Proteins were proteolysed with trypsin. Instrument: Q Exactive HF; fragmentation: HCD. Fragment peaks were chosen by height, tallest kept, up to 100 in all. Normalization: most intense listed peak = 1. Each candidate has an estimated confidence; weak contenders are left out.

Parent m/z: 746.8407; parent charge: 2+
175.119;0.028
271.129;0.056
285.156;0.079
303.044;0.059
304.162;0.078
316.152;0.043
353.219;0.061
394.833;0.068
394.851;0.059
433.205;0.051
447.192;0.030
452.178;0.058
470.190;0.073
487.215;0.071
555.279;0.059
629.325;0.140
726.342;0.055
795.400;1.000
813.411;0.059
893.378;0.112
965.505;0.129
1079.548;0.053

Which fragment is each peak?
175.119 = y1+, 285.156 = internal LNG, 304.162 = y2+, 316.152 = b3+, 433.205 = y3+, 447.192 = y7++, 470.190 = b5-NH3+, 487.215 = b5+, 629.325 = y5+, 795.400 = y7-H3PO4+, 893.378 = y7+, 965.505 = y9-H3PO4+, 1079.548 = y10-H3PO4+

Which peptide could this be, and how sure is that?
SDLNGLPS[+79.9663]PVEER
How sure: 0.99
Other possibilities: -

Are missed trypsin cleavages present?
No site was missed.